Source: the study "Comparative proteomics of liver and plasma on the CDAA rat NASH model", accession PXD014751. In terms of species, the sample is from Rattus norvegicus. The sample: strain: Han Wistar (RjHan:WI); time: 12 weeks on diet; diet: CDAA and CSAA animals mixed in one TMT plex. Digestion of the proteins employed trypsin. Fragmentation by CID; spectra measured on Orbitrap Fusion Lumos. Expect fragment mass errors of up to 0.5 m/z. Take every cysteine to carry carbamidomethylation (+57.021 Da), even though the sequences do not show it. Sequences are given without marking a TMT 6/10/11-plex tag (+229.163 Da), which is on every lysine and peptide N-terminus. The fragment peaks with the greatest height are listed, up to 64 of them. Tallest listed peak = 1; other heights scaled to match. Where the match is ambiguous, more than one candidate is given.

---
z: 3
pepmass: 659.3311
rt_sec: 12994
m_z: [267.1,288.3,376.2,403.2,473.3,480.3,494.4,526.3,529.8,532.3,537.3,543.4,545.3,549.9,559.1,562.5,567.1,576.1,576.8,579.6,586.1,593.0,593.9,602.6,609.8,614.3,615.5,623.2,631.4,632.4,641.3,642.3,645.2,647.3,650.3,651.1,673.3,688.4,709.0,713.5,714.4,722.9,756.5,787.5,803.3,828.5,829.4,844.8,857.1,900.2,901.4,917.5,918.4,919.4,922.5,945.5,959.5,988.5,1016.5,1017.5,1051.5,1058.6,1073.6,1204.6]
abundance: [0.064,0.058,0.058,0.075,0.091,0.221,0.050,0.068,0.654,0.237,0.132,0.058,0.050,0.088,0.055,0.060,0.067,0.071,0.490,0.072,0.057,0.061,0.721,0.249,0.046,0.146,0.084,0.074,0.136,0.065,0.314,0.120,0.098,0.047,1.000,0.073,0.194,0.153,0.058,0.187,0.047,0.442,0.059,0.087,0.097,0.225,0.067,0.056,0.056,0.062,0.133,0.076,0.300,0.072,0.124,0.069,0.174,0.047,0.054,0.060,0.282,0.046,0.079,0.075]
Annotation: 288.3 -> y2 +LR, 403.2 -> y3 +D, 532.3 -> y4 +E, 631.4 -> y5 +V, 688.4 -> y6 +G, 803.3 -> y7 +D, 918.4 -> y8 +N(+0.98), 1017.5 -> y9 +V, 614.3 -> b4, 713.5 -> b5 +V, 828.5 -> b6 +D, 959.5 -> b7 +M, 480.3 -> b7^2, 1058.6 -> b8 +V, 529.8 -> b8^2, 645.2 -> b10^2 +N(+0.98)D, 722.9 -> b12^2 +GV, 787.5 -> b13^2 +E, 844.8 -> b14^2 +D, 473.3 -> a3, 901.4 -> b15^2 or y8-17, 714.4 -> b5 M+1, 829.4 -> b6 M+1, 919.4 -> y8 M+1
Putative peptide: EAALVDMVN(+0.98)DGVEDLR (very high)
Precursor error: -2.9 ppm
Share of listed intensity explained: 41%
Bond coverage: 11 of 15
Order not fixed by the main ion series: E1-L4, L15-R16